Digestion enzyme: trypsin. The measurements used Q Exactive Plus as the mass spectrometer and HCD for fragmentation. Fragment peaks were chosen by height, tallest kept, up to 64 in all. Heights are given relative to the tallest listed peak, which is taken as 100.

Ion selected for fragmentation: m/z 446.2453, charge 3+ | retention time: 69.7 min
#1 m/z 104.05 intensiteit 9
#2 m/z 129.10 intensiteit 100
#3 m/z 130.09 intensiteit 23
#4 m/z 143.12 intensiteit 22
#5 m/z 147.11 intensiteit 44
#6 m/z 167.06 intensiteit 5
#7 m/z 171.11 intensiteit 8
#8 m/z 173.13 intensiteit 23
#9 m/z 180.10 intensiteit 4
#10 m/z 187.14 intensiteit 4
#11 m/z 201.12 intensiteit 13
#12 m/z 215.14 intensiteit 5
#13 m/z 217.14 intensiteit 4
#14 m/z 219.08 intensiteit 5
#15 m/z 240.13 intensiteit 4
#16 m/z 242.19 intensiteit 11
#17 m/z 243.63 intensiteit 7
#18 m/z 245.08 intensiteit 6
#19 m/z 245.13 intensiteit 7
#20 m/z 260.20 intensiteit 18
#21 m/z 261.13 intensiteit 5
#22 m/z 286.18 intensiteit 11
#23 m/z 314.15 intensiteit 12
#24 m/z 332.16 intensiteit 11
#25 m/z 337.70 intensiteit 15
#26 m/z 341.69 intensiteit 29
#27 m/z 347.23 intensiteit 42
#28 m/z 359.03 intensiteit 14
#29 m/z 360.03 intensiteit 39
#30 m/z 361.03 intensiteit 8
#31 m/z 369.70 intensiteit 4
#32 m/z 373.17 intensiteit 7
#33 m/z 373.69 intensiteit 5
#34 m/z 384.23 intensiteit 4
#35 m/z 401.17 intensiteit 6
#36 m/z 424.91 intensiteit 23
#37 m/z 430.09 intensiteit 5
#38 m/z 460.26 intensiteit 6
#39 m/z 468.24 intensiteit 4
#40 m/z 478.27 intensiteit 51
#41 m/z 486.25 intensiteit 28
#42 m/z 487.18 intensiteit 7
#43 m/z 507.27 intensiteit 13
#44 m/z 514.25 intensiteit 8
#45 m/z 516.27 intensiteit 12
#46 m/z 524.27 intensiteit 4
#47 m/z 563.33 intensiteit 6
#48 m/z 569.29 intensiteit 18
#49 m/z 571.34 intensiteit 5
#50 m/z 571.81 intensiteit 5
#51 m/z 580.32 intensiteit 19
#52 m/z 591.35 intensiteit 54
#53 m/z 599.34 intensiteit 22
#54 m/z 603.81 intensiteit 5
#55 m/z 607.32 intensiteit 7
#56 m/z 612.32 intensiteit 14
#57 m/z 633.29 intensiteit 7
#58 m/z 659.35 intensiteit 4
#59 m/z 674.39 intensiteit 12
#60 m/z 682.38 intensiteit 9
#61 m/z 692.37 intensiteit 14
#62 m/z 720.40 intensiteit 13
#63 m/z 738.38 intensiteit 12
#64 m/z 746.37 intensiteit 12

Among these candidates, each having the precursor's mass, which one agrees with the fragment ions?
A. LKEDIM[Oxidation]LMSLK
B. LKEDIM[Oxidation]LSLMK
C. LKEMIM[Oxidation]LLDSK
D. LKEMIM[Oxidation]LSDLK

Answer: A
b and y ions matched in the spectrum: 14 for A, 12 for B, 3 for C and 4 for D.

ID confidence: 99%
Labelled peaks: 104.05 [immonium M] | 129.10 [y1-H2O] | 130.09 [y1-NH3] | 147.11 [y1] | 242.19 [b2] | 243.63 [b4++] | 260.20 [y2] | 314.15 [int(LMS-H2O)] | 332.16 [int(LMS)] | 337.70 [y6-CH4SO++] | 347.23 [y3] | 369.70 [y6++] | 373.17 [int(KED)] | 373.69 [b6++] | 424.91 [parent-CH4SO+++] | 460.26 [y4-H2O] | 468.24 [b4-H2O] | 478.27 [y4] | 486.25 [b4] | 571.34 [a5] | 580.32 [y10-CH4SO++] | 591.35 [y5] | 599.34 [b5] | 603.81 [y10-NH3++] | 612.32 [y10++] | 674.39 [y6-CH4SO] | 682.38 [b6-CH4SO] | 738.38 [y6] | 746.37 [b6]